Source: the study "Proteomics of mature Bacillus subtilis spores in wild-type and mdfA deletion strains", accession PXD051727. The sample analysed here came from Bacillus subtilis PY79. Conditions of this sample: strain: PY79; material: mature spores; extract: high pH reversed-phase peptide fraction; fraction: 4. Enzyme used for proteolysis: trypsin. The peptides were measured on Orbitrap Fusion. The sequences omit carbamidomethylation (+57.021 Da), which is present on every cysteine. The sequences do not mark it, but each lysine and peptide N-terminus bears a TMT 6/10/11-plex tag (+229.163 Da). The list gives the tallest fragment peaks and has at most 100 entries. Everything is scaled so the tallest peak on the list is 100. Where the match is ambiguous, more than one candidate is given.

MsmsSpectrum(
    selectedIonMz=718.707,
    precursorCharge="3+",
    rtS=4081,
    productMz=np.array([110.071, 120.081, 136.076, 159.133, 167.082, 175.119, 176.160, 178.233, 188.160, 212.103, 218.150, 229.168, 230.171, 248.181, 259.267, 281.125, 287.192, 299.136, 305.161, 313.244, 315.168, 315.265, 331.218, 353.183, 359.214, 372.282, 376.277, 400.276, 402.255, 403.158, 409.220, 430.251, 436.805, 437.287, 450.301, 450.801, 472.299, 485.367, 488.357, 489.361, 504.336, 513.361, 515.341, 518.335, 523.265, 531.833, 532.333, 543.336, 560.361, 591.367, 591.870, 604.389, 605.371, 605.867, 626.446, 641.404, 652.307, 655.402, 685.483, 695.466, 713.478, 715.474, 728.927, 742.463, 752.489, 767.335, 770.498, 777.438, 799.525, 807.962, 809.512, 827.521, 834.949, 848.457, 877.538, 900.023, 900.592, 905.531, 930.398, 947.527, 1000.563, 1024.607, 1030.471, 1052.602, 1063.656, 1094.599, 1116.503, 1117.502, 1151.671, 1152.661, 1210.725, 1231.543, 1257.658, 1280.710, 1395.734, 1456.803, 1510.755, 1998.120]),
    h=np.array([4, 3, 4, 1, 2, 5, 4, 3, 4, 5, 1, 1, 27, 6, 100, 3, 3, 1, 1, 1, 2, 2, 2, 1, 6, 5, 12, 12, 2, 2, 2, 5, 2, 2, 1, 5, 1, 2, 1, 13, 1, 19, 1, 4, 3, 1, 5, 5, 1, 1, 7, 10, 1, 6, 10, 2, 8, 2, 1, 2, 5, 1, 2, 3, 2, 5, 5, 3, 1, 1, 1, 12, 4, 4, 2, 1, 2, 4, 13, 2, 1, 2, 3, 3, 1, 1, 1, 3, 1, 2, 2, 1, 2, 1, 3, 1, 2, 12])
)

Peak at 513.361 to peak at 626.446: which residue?
Peak-to-peak difference 113.085; matches leucine or isoleucine (L/I), residue mass 113.084.

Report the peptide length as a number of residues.
Residues: 18.

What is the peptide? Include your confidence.
GIILSGGPNSVYDENSFR
Assignment confidence: 0.99

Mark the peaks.
175.119 y1 | 409.220 y3 | 523.265 y4 | 652.307 y5 | 767.335 y6 | 930.398 y7 | 1116.503 y9 | 287.192 b1 | 400.276 b2 | 513.361 b3 | 626.446 b4 | 713.478 b5 | 770.498 b6 | 827.521 b7 | 305.161 y2-NH3 | 695.466 b5-H2O | 752.489 b6-H2O | 809.512 b7-H2O | 372.282 a2 | 485.367 a3 | 685.483 a5 | 799.525 a7 | 212.103 internal GGP | 281.125 internal PNS-H2O | 299.136 internal PNS | 315.168 internal LSGG | 120.081 F immonium | 136.076 Y immonium | 230.171 cleaved tag